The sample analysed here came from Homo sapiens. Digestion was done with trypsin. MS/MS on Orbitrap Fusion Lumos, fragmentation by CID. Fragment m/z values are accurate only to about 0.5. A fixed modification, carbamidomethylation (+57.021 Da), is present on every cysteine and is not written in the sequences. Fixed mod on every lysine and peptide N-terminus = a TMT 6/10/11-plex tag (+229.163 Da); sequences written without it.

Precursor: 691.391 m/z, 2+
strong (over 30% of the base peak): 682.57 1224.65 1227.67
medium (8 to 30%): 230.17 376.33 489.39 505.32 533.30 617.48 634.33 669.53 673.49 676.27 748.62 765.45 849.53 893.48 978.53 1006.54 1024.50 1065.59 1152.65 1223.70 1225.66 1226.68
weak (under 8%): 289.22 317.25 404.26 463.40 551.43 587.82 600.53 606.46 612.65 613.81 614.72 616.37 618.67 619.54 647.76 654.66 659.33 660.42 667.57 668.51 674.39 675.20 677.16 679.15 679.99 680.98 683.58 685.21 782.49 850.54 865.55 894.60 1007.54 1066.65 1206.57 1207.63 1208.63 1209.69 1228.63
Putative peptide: SSETMQLK
Reliability: 99%
Share of listed intensity explained: 54%
From protein: Y+L amino acid transporter 2 (SLC7A6, Q92536)
Protein's organism: Homo sapiens
Order taken from the database: none
Assigned peaks: 289.22: a1; 317.25: b1; 376.33: y1; 404.26: b2; 489.39: y2; 505.32: a3; 533.30: b3; 616.37: b4-H2O; 617.48: y3; 618.67: y3 13C; 634.33: b4; 682.57: p-H2O++; 748.62: y4; 765.45: b5; 849.53: y5; 850.54: y5 13C; 865.55: a6; 893.48: b6; 894.60: b6 13C; 978.53: y6; 1006.54: b7; 1007.54: b7 13C; 1065.59: y7; 1066.65: y7 13C